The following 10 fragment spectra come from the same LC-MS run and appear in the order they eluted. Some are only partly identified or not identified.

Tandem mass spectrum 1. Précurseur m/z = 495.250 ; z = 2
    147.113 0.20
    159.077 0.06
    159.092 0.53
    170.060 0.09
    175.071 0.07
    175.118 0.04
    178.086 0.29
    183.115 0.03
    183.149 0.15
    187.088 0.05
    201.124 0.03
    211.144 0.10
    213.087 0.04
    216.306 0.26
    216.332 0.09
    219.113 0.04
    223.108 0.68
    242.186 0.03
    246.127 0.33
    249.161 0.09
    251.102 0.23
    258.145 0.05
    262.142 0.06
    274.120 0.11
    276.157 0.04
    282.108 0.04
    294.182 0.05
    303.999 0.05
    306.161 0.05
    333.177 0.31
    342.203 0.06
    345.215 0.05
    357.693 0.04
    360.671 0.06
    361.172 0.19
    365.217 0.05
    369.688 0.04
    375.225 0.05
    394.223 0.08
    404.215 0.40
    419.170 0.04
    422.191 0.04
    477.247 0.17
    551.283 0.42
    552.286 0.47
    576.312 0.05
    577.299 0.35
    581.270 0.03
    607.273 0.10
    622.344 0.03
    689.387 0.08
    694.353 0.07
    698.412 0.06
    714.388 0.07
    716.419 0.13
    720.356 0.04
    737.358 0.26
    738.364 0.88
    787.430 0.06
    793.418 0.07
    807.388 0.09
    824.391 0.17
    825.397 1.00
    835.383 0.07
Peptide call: DSPLPDAFK
Match confidence: 75%
Other possibilities: none
Identified fragments:
577.299,y5+
147.113,y1+
607.273,b6-H2O+
394.223,y7++
175.071,a2+
787.430,y7+
294.182,y2+
365.217,y3+
282.108,b3-H2O+
Looks chimeric with: YSWFAGEK, 2+, precursor 494.23. Ions: b2+ 251.102, y2+ 276.157, y3+ 333.177, y4+ 404.215, y5+ 551.283, y6+ 737.358, y7+ 824.391

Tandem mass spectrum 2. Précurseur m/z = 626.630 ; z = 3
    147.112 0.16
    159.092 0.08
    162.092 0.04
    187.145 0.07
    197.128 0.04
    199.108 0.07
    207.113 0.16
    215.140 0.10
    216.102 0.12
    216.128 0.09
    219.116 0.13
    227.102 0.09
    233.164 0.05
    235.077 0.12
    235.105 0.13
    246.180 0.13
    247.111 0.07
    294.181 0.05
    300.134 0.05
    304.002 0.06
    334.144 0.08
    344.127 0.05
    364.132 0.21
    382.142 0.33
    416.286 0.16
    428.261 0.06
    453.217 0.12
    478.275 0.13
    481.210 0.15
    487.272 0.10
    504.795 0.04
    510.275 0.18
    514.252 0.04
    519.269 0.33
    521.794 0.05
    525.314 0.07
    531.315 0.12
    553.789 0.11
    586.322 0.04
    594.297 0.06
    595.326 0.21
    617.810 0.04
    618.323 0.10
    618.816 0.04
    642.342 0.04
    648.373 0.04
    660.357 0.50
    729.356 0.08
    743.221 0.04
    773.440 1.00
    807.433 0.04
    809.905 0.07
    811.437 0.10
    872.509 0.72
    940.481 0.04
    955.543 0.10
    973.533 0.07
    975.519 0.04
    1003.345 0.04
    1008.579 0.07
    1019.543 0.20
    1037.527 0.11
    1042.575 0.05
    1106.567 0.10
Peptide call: no reliable match

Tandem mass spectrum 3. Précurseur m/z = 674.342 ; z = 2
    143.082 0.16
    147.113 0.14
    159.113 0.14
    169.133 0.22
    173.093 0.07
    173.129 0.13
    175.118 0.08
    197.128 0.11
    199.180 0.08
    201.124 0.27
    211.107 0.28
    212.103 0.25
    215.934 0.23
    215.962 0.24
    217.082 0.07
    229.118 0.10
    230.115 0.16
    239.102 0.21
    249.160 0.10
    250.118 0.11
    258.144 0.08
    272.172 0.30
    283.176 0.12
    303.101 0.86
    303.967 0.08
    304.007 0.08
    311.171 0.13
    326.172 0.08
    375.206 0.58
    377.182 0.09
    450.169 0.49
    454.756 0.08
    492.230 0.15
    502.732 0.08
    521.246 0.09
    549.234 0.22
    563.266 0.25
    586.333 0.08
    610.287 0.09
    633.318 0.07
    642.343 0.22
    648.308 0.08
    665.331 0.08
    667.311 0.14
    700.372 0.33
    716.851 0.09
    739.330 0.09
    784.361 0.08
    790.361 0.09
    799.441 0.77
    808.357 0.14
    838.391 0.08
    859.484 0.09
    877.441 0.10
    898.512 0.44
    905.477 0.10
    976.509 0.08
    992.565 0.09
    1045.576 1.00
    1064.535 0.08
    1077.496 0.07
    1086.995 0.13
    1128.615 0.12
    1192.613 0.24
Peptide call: no peptide assigned

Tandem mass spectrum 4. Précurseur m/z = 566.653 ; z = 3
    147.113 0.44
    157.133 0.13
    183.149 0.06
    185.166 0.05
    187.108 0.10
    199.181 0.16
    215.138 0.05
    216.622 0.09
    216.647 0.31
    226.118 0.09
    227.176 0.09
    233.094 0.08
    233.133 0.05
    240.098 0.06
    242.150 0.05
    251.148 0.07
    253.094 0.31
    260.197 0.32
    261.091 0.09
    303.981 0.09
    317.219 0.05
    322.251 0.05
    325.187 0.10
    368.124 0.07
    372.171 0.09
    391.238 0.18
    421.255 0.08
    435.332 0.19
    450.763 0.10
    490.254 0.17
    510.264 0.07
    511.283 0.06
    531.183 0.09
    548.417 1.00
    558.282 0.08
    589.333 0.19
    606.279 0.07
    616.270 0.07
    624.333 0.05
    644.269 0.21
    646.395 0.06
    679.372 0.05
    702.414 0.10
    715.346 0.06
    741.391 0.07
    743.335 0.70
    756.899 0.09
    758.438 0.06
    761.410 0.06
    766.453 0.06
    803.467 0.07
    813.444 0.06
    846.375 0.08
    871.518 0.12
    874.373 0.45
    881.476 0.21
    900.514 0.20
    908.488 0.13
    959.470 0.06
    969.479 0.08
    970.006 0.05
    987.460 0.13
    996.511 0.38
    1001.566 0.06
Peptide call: no peptide assigned

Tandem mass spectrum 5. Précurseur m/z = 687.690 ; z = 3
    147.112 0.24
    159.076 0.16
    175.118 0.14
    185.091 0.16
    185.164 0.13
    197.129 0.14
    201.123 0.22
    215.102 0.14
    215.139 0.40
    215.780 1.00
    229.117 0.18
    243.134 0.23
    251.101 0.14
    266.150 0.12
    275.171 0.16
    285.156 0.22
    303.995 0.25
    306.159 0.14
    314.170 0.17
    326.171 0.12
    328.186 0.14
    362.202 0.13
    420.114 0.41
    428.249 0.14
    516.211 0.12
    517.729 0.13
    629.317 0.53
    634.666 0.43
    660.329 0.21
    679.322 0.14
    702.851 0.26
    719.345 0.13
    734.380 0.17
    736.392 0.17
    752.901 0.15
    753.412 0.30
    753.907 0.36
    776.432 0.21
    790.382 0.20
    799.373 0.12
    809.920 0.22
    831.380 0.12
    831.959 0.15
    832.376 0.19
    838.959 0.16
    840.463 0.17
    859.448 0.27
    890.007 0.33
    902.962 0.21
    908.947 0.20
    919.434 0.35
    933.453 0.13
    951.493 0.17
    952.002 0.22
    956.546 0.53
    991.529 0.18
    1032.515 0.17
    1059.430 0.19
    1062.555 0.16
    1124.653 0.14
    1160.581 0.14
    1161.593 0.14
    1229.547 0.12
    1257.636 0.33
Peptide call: no reliable match

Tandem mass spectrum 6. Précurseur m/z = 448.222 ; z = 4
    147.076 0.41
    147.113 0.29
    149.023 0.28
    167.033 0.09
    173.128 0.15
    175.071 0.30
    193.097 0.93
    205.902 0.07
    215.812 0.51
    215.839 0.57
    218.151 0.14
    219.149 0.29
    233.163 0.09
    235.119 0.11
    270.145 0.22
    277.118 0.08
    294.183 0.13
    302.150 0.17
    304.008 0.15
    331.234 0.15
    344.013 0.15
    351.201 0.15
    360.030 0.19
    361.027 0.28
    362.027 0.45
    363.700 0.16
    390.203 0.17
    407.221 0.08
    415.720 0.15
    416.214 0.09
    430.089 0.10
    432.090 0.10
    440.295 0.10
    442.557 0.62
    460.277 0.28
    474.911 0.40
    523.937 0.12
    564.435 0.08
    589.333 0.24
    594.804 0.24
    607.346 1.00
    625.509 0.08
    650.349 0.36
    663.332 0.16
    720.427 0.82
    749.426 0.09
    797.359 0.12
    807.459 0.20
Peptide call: unidentified
A peptide near this m/z would explain some peaks: SSLFELAK, 2+, precursor 447.75. Ions: y1+ 147.113, b2+ 175.071, y2+ 218.151, y3+ 331.234, y4+ 460.277, y5+ 607.346, y6+ 720.427, y7+ 807.459

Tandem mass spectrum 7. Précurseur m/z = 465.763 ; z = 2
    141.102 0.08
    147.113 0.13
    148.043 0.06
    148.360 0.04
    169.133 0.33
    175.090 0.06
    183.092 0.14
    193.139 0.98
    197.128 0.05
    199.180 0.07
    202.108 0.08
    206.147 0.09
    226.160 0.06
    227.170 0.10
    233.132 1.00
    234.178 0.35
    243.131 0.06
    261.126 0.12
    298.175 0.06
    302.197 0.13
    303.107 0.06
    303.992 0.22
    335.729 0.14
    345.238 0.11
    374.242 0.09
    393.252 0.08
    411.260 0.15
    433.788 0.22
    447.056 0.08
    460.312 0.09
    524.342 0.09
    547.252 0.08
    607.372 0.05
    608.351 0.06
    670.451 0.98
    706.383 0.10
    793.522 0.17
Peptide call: unidentified

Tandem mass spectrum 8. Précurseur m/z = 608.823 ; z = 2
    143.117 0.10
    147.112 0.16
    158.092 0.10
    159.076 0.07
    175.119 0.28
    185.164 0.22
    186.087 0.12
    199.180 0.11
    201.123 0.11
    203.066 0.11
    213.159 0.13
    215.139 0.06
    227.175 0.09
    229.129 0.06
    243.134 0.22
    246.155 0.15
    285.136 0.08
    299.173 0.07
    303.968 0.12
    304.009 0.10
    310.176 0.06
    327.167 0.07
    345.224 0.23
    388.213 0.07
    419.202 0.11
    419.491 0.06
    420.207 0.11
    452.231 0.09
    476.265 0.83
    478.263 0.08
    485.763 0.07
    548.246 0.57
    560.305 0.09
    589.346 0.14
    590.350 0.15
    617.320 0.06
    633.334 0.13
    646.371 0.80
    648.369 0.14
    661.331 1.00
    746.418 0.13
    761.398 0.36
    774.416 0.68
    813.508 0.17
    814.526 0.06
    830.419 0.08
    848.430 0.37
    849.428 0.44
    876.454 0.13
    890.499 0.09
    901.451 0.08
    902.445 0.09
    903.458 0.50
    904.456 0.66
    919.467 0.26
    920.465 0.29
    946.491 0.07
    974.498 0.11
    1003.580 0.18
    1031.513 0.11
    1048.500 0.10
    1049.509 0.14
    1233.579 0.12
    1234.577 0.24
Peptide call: no confident match

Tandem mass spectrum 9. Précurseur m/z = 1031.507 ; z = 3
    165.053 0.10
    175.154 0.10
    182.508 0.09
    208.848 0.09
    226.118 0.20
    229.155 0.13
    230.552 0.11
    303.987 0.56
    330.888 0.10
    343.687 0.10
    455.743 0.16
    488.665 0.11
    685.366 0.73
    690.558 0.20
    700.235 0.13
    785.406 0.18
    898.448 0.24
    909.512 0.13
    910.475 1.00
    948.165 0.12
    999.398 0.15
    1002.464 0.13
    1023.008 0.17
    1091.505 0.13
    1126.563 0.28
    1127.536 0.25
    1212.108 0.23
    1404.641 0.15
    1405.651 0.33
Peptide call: unidentified

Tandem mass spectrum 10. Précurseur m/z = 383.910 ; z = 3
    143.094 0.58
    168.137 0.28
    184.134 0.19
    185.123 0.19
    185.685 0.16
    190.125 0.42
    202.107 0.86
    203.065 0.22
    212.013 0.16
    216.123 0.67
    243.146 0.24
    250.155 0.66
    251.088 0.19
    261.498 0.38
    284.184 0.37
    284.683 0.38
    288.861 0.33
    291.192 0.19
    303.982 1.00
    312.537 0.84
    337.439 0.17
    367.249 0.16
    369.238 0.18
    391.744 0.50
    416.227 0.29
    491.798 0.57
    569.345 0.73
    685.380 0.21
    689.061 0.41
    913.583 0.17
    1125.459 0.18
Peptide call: unassigned

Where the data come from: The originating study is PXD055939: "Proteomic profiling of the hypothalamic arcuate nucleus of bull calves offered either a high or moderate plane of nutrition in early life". The analysed material came from Bos taurus. The study asks how a high versus moderate plane of nutrition from 2 to 12 weeks of age affects the proteome of the hypothalamic arcuate nucleus in dairy bull calves, in the context of earlier reproductive development. Arcuate nucleus tissue was collected at 12 weeks of age from calves in both diet groups and analysed by label-free proteomics, alongside miRNA and mRNA sequencing. Tissue homogenised with beads, protein extracted and digested with the PreOmics iST kit; peptides in 3% acetonitrile/0.1% formic acid analysed by label-free nanoLC-MS/MS on an M-Class UPLC coupled to a Q Exactive HF-X; MaxQuant/Andromeda search. Sample conditions: material: hypothalamic arcuate nucleus. Proteolytic enzyme: trypsin. Peptides were fragmented with HCD.